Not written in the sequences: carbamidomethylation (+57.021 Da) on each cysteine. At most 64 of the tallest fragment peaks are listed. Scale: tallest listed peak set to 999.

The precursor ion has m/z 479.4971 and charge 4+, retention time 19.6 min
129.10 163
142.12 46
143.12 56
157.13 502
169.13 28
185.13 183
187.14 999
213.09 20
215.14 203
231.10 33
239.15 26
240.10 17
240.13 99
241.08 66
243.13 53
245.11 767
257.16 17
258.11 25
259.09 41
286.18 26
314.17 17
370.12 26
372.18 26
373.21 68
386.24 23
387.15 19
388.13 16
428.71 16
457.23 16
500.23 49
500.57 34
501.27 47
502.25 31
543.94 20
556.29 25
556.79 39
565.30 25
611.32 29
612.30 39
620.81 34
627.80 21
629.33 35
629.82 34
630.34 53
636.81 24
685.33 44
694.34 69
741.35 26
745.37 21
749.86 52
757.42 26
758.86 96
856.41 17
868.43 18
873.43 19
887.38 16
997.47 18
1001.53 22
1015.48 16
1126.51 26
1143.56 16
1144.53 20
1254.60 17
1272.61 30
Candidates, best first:
1. TLALEEEQKQDKEKPE 0.99
Mods: none | Elemental formula: C81H135N21O32 | Theoretical neutral mass: 1913.9582 Da | Precursor error: +0.6 ppm | Matched intensity: 79% | Backbone bonds with an ion: 12 of 15 | Neutral mass: 1913.959 Da
Annotated peaks:
129.10 163 ?
142.12 46 ?
143.12 56 ?
157.13 502 internal LA-CO
169.13 28 ?
185.13 183 internal LA
187.14 999 a2
213.09 20 ?
215.14 203 b2
231.10 33 internal EE-CO
239.15 26 ?
240.10 17 internal EQ-H2O
240.13 99 ?
241.08 66 internal EE-H2O
243.13 53 internal LE
245.11 767 y2
257.16 17 internal QK
258.11 25 internal EQ
259.09 41 internal EE
286.18 26 b3
314.17 17 internal ALE
370.12 26 internal EEE-H2O
372.18 26 ?
373.21 68 y3
386.24 23 internal KEK
387.15 19 internal EEQ
388.13 16 internal EEE
428.71 16 y7-NH3++
457.23 16 ?
500.23 49 ?
500.57 34 ?
501.27 47 y8++
502.25 31 y4
543.94 20 y13+++
556.29 25 y9-H2O++
556.79 39 y9-NH3++
565.30 25 y9++
611.32 29 ?
612.30 39 ?
620.81 34 y10-H2O++
627.80 21 ?
629.33 35 ?
629.82 34 y10++
630.34 53 ?
636.81 24 ?
685.33 44 y11-H2O++
694.34 69 y11++
741.35 26 ?
745.37 21 y6
749.86 52 y12-H2O++
757.42 26 ?
758.86 96 y12++
856.41 17 y7-NH3
868.43 18 ?
873.43 19 y7
887.38 16 ?
997.47 18 ?
1001.53 22 y8
1015.48 16 ?
1126.51 26 ?
1143.56 16 ?
1144.53 20 ?
1254.60 17 ?
1272.61 30 ?

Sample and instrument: Sample conditions: run type: standard. Fragmentation used: HCD. Origin: chemical peptide synthesis.